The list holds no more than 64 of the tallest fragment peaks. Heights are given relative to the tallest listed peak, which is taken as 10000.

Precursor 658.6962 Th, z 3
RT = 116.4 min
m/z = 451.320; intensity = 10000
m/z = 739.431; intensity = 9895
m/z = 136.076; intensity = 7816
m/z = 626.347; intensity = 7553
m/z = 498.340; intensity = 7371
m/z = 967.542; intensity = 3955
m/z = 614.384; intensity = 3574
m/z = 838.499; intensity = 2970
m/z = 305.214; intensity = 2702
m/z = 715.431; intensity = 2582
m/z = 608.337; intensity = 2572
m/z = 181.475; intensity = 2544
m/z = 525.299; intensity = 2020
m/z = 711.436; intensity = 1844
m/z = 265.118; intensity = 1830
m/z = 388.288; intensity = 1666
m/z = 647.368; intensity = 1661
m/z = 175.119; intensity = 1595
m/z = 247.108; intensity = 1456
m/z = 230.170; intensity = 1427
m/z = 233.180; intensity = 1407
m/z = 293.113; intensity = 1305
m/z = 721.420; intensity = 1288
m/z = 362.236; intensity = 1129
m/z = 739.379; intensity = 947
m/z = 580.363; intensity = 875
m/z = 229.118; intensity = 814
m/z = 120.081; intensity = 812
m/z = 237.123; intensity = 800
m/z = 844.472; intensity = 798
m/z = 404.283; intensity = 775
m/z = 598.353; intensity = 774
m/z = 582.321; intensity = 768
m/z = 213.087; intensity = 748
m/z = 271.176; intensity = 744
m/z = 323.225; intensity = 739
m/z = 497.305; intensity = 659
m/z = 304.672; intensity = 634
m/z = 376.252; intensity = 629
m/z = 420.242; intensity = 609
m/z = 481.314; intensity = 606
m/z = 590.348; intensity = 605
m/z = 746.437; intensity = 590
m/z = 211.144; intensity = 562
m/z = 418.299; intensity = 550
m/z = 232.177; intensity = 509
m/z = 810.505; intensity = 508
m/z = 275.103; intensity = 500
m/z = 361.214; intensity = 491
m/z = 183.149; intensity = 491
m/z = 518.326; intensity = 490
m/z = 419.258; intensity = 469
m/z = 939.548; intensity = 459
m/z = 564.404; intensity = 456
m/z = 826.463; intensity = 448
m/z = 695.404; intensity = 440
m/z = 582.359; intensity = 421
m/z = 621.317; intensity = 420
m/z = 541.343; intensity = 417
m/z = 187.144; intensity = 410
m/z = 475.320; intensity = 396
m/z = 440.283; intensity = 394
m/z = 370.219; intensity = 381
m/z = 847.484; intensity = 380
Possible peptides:
- [TMTpro]-GYTLVEYETYK[TMTpro] (prob. 99%)
Calculated mass: 1973.0643 Da
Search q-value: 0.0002
Neutral mass: 1973.067 Da
Order not shown by the fragments: none
Matched peaks: immonium Y (136.08), internal VE (229.12), internal YT-CO (237.12), internal YT-H2O (247.11), internal YT (265.12), internal EY-H2O (275.10), internal EY (293.11), whole tag (305.21), b1 (362.24), y1 (451.32), a2 (497.31), b2 (525.30), a3 (598.35), b3-H2O (608.34), y2 (614.38), b3 (626.35), a4 (711.44), y3 (715.43), b4-H2O (721.42), b4 (739.43), a5 (810.51), y4-H2O (826.46), b5 (838.50), y4 (844.47), a6 (939.55), b6 (967.54)

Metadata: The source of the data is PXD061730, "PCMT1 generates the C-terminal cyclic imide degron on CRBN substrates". The study covers Homo sapiens and Mus musculus. Sample details: run type: fraction series; material: hippocampus; tmt channels: wild type and Crbn knockout mice (4 each); fraction: 10. Protease: trypsin. Mass spectrometer: Orbitrap Eclipse. Fragmentation method: HCD.